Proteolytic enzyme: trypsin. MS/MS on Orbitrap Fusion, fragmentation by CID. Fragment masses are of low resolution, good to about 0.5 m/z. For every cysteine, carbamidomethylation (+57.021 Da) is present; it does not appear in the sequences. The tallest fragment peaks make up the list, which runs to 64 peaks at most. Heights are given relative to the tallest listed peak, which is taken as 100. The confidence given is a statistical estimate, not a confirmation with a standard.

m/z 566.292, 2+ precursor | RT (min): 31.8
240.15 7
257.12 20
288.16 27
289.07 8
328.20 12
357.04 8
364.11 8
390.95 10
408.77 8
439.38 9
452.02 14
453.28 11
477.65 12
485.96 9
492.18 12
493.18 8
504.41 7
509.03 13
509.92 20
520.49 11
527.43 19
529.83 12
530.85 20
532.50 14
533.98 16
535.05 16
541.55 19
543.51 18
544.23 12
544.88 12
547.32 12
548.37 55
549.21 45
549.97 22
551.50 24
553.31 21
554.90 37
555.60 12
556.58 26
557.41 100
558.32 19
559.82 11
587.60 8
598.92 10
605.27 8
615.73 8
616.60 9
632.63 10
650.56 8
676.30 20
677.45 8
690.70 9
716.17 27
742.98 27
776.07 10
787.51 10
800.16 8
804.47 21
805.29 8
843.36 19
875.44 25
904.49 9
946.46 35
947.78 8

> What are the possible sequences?
1) NAAAQALEDTK, 0.99

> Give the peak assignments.
y4 = 492.18, y5 = 605.27, y6 = 676.30, y7 = 804.47, y8 = 875.44, y9 = 946.46, b3 = 257.12, b4 = 328.20, b3-NH3 = 240.15, precursor-H2O++ = 557.41, y6 M+1 = 677.45, y7 M+1 = 805.29